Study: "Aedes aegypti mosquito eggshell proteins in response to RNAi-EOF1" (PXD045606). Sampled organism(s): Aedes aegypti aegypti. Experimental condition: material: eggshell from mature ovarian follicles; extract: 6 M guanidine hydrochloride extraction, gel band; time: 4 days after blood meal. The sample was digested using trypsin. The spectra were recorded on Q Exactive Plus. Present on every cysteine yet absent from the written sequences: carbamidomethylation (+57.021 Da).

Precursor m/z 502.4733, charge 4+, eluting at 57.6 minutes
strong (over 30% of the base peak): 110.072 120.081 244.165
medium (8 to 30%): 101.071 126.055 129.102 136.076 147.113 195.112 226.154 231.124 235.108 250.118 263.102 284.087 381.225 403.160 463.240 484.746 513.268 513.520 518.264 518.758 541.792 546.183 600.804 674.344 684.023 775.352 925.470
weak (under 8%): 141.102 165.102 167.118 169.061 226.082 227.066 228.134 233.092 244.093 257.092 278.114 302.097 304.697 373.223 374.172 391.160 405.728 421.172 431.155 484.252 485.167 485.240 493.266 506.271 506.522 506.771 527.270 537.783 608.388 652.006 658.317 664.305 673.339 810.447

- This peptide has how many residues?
  It has 17 residues.

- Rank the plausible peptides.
  EGDFDQDFQDSDVKHPK
Assignment confidence: 99%

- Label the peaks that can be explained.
  101.07,immonium Q
110.07,immonium H
120.08,immonium F
129.10,y1-H2O
147.11,y1
169.06,b2-H2O
226.15,y2-H2O
235.11,int(DF-CO)
244.09,int(DQ)
244.17,y2
263.10,int(DF)
284.09,b3-H2O
302.10,b3
304.70,y5++
381.23,y3
391.16,int(FDQ)
405.73,y7++
431.16,b4-H2O
463.24,y8++
518.26,y9-H2O++
518.76,y9-NH3++
527.27,y9++
546.18,b5-H2O
600.80,y10++
608.39,y5
658.32,y11++
810.45,y7
925.47,y8